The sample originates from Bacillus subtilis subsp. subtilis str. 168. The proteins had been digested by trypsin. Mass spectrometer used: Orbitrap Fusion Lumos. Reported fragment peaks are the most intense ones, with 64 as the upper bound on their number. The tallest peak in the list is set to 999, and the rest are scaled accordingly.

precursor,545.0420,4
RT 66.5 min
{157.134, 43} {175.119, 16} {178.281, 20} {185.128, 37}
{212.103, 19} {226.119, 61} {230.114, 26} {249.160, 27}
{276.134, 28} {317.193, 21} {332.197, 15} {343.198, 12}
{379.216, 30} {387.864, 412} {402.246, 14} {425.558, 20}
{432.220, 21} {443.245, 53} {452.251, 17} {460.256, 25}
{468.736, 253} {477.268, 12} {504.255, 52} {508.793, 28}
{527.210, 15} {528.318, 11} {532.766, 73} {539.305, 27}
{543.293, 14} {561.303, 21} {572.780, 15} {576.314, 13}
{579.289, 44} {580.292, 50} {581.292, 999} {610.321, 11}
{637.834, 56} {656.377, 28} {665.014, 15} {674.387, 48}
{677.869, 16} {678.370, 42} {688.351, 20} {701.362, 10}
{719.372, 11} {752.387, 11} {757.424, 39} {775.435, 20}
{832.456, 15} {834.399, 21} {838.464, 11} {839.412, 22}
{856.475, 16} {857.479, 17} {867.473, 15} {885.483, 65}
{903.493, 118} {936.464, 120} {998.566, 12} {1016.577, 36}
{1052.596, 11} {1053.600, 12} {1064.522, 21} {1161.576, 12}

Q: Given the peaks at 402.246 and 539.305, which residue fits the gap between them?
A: The gap comes to 137.059. The residue that fits is histidine (H), residue mass 137.059.

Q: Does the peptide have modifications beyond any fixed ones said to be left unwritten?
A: No.

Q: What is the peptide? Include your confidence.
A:
#1 ALFQTLTQLPGAPGNEHQVR: 0.99

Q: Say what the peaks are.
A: 175.119 [y1 +R]; 402.246 [y3 +QV]; 539.305 [y4 +H]; 839.412 [y7 +GNE]; 936.464 [y8 +P]; 468.736 [y8^2]; 504.255 [y9^2 +A]; 1064.522 [y10 +G]; 532.766 [y10^2]; 1161.576 [y11 +P]; 581.292 [y11^2]; 387.864 [y11^3]; 637.834 [y12^2 +L]; 425.558 [y12^3]; 752.387 [y14^2 +TQ]; 665.014 [y18^3]; 185.128 [b2 +AL]; 332.197 [b3 +F]; 460.256 [b4 +Q]; 561.303 [b5 +T]; 674.387 [b6 +L]; 775.435 [b7 +T]; 903.493 [b8 +Q]; 1016.577 [b9 +L]; 572.780 [y11-NH3^2]; 543.293 [b5-H2O]; 656.377 [b6-H2O]; 757.424 [b7-H2O]; 885.483 [b8-H2O]; 998.566 [b9-H2O]; 157.134 [a2]; 212.103 [int(QT-H2O)]; 226.119 [int(PGA)]; 230.114 [int(QT)]; 276.134 [int(FQ)]; 343.198 [int(QTL)]